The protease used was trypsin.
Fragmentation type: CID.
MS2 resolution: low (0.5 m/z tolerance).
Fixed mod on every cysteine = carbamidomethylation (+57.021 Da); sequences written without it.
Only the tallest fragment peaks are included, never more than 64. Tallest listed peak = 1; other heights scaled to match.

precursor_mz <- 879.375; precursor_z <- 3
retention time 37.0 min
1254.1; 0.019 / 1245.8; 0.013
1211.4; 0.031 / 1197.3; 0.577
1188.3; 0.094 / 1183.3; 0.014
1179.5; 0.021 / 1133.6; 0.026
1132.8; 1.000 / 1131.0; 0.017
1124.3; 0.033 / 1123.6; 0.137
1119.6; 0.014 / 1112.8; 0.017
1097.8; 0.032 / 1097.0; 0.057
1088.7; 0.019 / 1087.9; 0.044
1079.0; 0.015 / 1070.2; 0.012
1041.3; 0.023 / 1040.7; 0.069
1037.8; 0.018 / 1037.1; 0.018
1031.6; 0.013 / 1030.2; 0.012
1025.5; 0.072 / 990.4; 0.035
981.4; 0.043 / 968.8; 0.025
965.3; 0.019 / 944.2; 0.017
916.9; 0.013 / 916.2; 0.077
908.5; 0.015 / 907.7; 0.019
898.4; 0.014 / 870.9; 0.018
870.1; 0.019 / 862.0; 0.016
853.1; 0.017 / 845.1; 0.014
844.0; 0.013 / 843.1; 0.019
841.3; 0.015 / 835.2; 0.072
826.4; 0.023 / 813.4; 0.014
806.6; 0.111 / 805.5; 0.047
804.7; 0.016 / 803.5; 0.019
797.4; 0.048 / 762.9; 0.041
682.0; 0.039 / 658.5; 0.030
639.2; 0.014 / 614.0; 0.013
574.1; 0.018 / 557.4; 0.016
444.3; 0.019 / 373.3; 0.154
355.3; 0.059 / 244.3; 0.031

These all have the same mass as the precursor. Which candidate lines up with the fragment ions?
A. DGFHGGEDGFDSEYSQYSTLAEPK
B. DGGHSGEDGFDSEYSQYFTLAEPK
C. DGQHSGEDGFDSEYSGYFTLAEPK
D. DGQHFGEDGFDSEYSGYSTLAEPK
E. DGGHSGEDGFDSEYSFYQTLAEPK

DGQHSGEDGFDSEYSGYFTLAEPK, labeled C.

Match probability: 0.99
Peak annotations: 1132.8 = b21^2; 1197.3 = b22^2; 373.3 = y3; 1123.6 = b21-H2O^2; 806.6 = b15^2; 1188.3 = b22-H2O^2 or b22-NH3^2; 1025.5 = y9; 1040.7 = b19^2; 355.3 = y3-H2O; 1097.0 = b20^2; 797.4 = b15-H2O^2; 805.5 = y7; 762.9 = b14^2; 244.3 = y2; 658.5 = y6; 826.4 = b8